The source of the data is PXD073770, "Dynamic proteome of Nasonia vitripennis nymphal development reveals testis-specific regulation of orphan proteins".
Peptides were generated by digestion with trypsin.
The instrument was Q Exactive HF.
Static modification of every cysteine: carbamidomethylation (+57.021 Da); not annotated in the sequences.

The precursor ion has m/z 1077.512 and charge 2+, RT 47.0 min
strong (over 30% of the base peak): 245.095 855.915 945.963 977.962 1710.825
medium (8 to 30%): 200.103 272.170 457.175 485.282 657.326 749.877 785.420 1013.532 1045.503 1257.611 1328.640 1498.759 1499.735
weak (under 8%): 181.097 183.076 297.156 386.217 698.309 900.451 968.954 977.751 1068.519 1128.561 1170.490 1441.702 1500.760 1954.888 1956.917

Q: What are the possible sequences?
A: AQPM(+15.99)PDGLAEDIDKGDVNPR
Conf.: very strong

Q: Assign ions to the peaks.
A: b2-NH3 at 183.076, b2 at 200.103, int. PM(+15.99) at 245.095, y2 at 272.170, b3 at 297.156, y3 at 386.217, int. PM(+15.99)PD at 457.175, y4 at 485.282, y6 at 657.326, y14(2+) at 749.877, y7 at 785.420, y16(2+) at 855.915, y8 at 900.451, y18-CH4SO(2+) at 945.963, y18-H2O(2+) at 968.954, y18(2+) at 977.962, y9 at 1013.532, p-CH4SO(2+) at 1045.503, p-H2O(2+) at 1068.519, y10 at 1128.561, y11 at 1257.611, y12 at 1328.640, y13 at 1441.702, y14 at 1498.759, y16 at 1710.825, y18 at 1954.888

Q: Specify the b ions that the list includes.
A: b2 and b3.